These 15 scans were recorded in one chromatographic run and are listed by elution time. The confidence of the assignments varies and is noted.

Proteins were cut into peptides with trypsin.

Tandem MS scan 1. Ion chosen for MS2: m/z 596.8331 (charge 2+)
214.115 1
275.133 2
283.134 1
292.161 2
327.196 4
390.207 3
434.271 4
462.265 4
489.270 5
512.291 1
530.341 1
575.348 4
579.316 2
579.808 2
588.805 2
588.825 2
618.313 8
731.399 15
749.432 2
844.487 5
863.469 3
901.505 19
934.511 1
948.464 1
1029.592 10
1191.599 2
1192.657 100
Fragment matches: 390.207 y4+; 489.270 y5+ +V; 618.313 y6+ +E; 731.399 y7+ +L; 844.487 y8+ +I; 901.505 y9+ +G; 1029.592 y10+ +K; 292.161 b2+ +YK; 462.265 b4+ +GI; 575.348 b5+ +L; 275.133 b2-NH3+; 434.271 a4+; 1192.657 precursor+
Putative peptide: YKGILEVTGGR, probability 99%
Bonds covered: 7 of 10
Precursor neutral mass: 1191.652 Da
Order not fixed by the main ion series: T8-R11

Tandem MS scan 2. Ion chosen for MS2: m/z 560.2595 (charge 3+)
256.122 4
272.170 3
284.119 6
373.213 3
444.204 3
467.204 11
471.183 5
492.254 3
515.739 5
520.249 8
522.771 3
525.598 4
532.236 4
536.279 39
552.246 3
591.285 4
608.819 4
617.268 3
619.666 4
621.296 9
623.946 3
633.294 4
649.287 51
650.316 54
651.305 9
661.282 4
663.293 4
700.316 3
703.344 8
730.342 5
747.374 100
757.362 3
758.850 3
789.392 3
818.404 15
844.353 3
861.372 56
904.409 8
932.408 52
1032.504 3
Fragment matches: 272.170 y2+ +PR; 373.213 y3+ +T; 536.279 y4+ +Y; 650.316 y5+ +N; 747.374 y6+ +P; 818.404 y7+ +A; 515.739 y9++ +PD; 520.249 b4+; 649.287 b5+ +E; 861.372 b7+ +PD; 932.408 b8+ +A; 633.294 y5-NH3+; 730.342 y6-NH3+; 844.353 b7-NH3+; 492.254 a4+; 621.296 a5+; 904.409 a8+
Putative peptide: SREFEPDAPNYTPR, probability 99%
Bonds covered: 8 of 13
Precursor neutral mass: 1677.757 Da
Order not fixed by the main ion series: S1-F4, P6-D7, P13-R14

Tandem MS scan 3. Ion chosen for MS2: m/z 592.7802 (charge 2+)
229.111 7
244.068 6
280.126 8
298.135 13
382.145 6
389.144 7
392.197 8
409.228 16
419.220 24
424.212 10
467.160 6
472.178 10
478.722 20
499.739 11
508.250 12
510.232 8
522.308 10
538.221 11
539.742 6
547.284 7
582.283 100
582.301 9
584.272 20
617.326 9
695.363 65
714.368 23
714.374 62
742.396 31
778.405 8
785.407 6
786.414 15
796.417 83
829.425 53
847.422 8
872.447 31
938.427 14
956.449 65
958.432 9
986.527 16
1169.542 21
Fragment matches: 419.220 y4+; 582.283 y5+ +Y; 695.363 y6+ +I; 796.417 y7+ +T; 956.449 y8+ +C(cam); 478.722 y8++; 389.144 b3+ +DIC(cam); 778.405 y7-H2O+; 938.427 y8-H2O+; 472.178 b4-H2O+; 584.272 precursor-NH3++
Putative peptide: DIC(cam)TIYNSAK, probability 99%
Bonds covered: 5 of 9
Precursor neutral mass: 1183.546 Da
Order not fixed by the main ion series: D1-I2, N7-K10

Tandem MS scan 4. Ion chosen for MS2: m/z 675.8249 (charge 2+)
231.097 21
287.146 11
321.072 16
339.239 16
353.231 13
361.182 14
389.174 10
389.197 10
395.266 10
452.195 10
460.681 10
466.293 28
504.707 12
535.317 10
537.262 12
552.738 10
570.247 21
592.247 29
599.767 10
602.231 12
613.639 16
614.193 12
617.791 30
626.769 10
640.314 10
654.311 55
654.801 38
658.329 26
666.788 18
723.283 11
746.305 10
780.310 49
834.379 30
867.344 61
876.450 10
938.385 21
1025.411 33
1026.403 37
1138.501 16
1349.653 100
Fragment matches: 592.247 y5+; 723.283 y6+ +M; 780.310 y7+ +G; 867.344 y8+ +S; 938.385 y9+ +A; 1025.411 y10+ +S; 1138.501 y11+ +I; 460.681 y9-H2O++; 504.707 y10-NH3++; 617.791 y12-NH3++; 395.266 b4-H2O+; 466.293 b5-H2O+
Putative peptide: VIISASGMC(cam)EAGR, probability 99%
Bonds covered: 7 of 12
Precursor neutral mass: 1349.635 Da
Order not fixed by the main ion series: V1-I2, C9-R13

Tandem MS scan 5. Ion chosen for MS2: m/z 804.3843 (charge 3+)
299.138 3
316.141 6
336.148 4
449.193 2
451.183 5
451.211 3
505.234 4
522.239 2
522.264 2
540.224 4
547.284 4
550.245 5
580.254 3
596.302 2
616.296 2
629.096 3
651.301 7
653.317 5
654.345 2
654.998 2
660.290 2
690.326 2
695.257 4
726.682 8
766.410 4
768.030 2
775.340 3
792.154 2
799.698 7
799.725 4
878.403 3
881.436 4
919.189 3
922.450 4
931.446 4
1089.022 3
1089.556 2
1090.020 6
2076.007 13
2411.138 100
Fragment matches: 596.302 y6+; 653.317 y7+ +G; 766.410 y8+ +I; 547.284 y11++ +PMV; 931.446 y18++; 2076.007 y20+ +DV; 1089.022 y21++ +T; 336.148 b3+ +AYT; 451.183 b4+ +D; 550.245 b5+ +V; 651.301 b6+ +T; 522.264 y5-NH3+; 922.450 y18-H2O++; 2411.138 precursor+
Putative peptide: AYTDVTGDTEHKPMVIGGGTYAK, probability 90%
Bonds covered: 9 of 22
Precursor neutral mass: 2410.131 Da
Order not fixed by the main ion series: A1-Y2, G7-K12, P13-V15, G18-K23

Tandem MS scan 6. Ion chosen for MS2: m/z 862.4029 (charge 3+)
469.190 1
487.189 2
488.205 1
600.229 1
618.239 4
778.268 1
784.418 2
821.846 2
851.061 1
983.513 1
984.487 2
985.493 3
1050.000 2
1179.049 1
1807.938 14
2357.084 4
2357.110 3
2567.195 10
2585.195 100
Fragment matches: 1807.938 y18+; 984.487 y19++ +C(cam); 1050.000 y20++ +M; 2357.110 y22+ +EE; 1179.049 y22++; 618.239 b5+; 778.268 b6+ +C(cam); 469.190 b4-H2O+; 600.229 b5-H2O+; 821.846 b15-H2O++; 2585.195 precursor+
Putative peptide: EVEEMC(cam)PVAQGVHHGAAPIPEEAK, probability 60%
Precursor neutral mass: 2584.187 Da

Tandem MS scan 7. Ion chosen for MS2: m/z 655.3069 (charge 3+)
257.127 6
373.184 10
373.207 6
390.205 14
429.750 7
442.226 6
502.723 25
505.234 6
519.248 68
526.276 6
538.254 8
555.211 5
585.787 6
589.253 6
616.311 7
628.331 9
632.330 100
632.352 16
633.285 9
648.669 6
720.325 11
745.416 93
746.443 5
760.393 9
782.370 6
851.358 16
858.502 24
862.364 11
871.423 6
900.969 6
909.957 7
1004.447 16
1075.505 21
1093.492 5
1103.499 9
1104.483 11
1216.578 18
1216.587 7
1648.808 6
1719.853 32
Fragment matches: 505.234 y4+; 633.285 y5+ +Q; 720.325 y6+ +S; 851.358 y7+ +M; 1093.492 y9+ +LE; 257.127 b3+ +AAN; 871.423 b11+; 373.184 y3-H2O+; 782.370 b10-H2O+
Putative peptide: AANAGGVATSALEMSQNSER, probability 90%
Bonds covered: 6 of 19
Precursor neutral mass: 1962.899 Da
Order not fixed by the main ion series: A1-N3, A4-A11, L12-E13, N17-R20

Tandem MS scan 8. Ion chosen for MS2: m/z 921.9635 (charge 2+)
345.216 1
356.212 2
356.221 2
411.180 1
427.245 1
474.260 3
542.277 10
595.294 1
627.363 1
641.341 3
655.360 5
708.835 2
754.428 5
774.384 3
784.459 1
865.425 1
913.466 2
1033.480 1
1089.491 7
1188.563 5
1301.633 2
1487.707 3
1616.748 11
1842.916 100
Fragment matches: 345.216 y3+ +VAR; 474.260 y4+ +E; 774.384 y6+ +HY; 1089.491 y9+ +GEE; 1188.563 y10+ +V; 1301.633 y11+ +I; 708.835 y12++ +D; 1487.707 y13+ +A; 1616.748 y14+ +E; 865.425 y15++ +L; 356.221 b3+ +ILE; 427.245 b4+ +A; 542.277 b5+ +D; 655.360 b6+ +I; 754.428 b7+ +V; 627.363 a6+; 913.466 precursor-NH3++; 1842.916 precursor+
Putative peptide: ILEADIVGEEHYEVAR, probability 99%
Bonds covered: 10 of 15
Precursor neutral mass: 1841.912 Da
Order not fixed by the main ion series: G8-E10, H11-Y12, V14-R16

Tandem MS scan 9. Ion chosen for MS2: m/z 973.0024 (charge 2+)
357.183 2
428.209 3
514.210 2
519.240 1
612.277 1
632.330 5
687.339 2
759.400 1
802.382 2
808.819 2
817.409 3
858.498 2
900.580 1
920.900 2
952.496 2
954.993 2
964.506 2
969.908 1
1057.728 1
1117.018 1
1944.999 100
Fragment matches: 519.240 y4+; 632.330 y5+ +L; 858.498 y7+ +IL; 759.400 y13++; 428.209 b5+; 687.339 b7+ +MK; 802.382 b8+ +D; 964.506 precursor-NH3++; 1944.999 precursor+
Putative peptide: AAVADMKDGEVILLENTR, probability 90%
Bonds covered: 6 of 17
Precursor neutral mass: 1943.990 Da
Order not fixed by the main ion series: A1-D5, M6-K7, G9-V11, E15-R18

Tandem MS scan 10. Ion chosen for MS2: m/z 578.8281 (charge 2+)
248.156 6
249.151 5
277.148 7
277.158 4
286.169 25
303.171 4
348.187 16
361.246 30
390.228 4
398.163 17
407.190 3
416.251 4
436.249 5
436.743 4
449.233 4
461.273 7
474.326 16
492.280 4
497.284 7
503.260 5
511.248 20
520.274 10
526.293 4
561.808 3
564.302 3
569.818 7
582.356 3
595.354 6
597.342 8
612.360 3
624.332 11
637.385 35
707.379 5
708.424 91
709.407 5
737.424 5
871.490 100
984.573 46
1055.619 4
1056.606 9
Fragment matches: 248.156 y2+ +TK; 361.246 y3+ +I; 474.326 y4+ +L; 637.385 y5+ +Y; 708.424 y6+ +A; 871.490 y7+ +Y; 436.249 y7++; 984.573 y8+ +L; 1055.619 y9+ +A; 449.233 b4+; 520.274 b5+ +A; 492.280 a5+; 569.818 precursor-H2O++; 348.187 ALY internal; 461.273 AYLI internal
Putative peptide: TALYAYLITK, probability 99%
Bonds covered: 8 of 9
Precursor neutral mass: 1155.642 Da
Order not fixed by the main ion series: T9-K10

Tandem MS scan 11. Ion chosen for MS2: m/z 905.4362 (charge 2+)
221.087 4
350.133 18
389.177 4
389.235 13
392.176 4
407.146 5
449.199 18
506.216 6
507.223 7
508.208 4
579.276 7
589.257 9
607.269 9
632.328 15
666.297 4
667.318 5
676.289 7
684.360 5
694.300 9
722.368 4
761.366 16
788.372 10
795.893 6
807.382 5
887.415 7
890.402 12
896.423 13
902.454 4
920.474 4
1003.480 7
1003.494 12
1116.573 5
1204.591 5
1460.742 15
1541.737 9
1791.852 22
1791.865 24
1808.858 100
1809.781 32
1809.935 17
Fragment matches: 389.235 y3+ +LEK; 632.328 y5+ +DQ; 761.366 y6+ +E; 890.402 y7+ +E; 1003.494 y8+ +L; 1116.573 y9+ +L; 1460.742 y13+; 221.087 b2+ +GY; 350.133 b3+ +E; 449.199 b4+ +V; 506.216 b5+ +G; 607.269 b6+ +T; 694.300 b7+ +S; 807.382 b8+ +L; 920.474 b9+ +L; 722.368 y13-NH3++; 589.257 b6-H2O+; 676.289 b7-H2O+; 902.454 b9-H2O+; 579.276 a6+; 896.423 precursor-H2O++
Putative peptide: GYEVGTSLLEEDQLEK, probability 99%
Bonds covered: 11 of 15
Precursor neutral mass: 1808.858 Da
Order not fixed by the main ion series: G1-Y2, D12-Q13, L14-K16

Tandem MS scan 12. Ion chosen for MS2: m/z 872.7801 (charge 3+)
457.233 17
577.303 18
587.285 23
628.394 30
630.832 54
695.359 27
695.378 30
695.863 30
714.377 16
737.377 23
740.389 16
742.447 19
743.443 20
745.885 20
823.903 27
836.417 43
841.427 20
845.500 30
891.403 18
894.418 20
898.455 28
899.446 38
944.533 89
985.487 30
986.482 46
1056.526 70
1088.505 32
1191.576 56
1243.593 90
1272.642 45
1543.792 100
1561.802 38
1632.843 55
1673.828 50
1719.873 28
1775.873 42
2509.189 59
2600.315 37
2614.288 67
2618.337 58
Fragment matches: 628.394 y6+; 742.447 y7+ +N; 944.533 y9+ +TT; 630.832 y12++ +C(cam)GV; 1775.873 y17+; 457.233 b4+; 841.427 b8+; 1243.593 b12+; 1191.576 b23-NH3++
Putative peptide: VEDIKAANDMGVIC(cam)GVTTNPSLIAK, probability 90%
Bonds covered: 7 of 24
Precursor neutral mass: 2615.318 Da
Order not fixed by the main ion series: V1-I4, K5-N8, D9-V12, C14-V16, P20-K25
Likely co-fragmented peptide: KYTDETGVPVTVVTAASGTYESTLK, charge 3, m/z 873.11; its peaks: 894.418 b8+; 1561.802 b15+; 1632.843 b16+; 1719.873 b17+

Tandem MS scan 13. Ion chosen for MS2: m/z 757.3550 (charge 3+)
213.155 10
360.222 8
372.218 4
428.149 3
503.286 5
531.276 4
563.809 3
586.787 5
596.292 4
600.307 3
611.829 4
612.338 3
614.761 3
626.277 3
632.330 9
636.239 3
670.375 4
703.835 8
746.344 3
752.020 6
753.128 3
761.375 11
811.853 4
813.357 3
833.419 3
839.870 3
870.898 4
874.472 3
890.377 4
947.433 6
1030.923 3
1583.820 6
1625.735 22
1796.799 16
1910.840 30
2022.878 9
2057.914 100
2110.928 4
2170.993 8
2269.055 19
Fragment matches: 503.286 y4+; 632.330 y5+ +E; 761.375 y6+ +E; 1625.735 y13+; 1796.799 y15+ +GN; 1910.840 y16+ +N; 2057.914 y17+ +F; 2170.993 y18+ +I; 360.222 b3+ +VIF
Putative peptide: VIFNGNGYTDEWIEEAEKR, probability 99%
Bonds covered: 8 of 18
Precursor neutral mass: 2269.043 Da
Order not fixed by the main ion series: G5-N6, G7-I13, A16-R19

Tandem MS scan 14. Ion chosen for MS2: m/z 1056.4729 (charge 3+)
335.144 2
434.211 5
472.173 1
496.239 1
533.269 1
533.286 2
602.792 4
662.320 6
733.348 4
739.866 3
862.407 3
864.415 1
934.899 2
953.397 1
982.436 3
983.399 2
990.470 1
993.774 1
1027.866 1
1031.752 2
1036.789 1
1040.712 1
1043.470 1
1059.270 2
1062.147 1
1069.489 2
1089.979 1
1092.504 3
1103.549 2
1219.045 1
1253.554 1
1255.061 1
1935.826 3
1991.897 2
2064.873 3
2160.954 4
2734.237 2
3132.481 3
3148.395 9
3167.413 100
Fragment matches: 335.144 y2+ +C(cam)R; 434.211 y3+ +V; 533.286 y4+ +V; 662.320 y5+ +E; 862.407 y7+ +EA; 990.470 y8+ +Q; 1103.549 y9+ +I; 602.792 y10++ +T; 982.436 b17++; 2064.873 b18+ +T; 1253.554 b22++; 2734.237 b24+ +EV; 1255.061 y22-NH3++; 3167.413 precursor+
Putative peptide: VEIYHGGTWGTVC(cam)DDSWTIQEAEVVC(cam)R, probability 90%
Bonds covered: 8 of 26
Precursor neutral mass: 3166.397 Da
Order not fixed by the main ion series: V1-W17, E21-A22, C26-R27

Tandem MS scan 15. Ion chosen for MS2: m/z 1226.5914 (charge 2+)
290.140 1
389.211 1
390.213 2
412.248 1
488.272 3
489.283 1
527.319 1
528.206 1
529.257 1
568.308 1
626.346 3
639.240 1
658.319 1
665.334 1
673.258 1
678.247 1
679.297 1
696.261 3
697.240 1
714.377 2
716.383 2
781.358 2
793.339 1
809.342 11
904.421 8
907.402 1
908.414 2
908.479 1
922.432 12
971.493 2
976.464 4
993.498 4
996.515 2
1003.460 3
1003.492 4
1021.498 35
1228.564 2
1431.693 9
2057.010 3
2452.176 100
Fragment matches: 290.140 y2+ +DR; 389.211 y3+ +V; 488.272 y4+ +V; 716.383 y6+ +DL; 971.493 y17++; 2057.010 y18+ +D; 639.240 b5+; 696.261 b6+ +G; 809.342 b7+ +L; 922.432 b8+ +L; 1021.498 b9+ +V; 678.247 b6-H2O+; 904.421 b8-H2O+; 1003.492 b9-H2O+; 993.498 a9+
Putative peptide: TYMDQGLLVPDELTC(cam)DLVVDR, probability 90%
Bonds covered: 11 of 20
Precursor neutral mass: 2451.168 Da
Order not fixed by the main ion series: T1-M3, P10-C15, D16-L17, D20-R21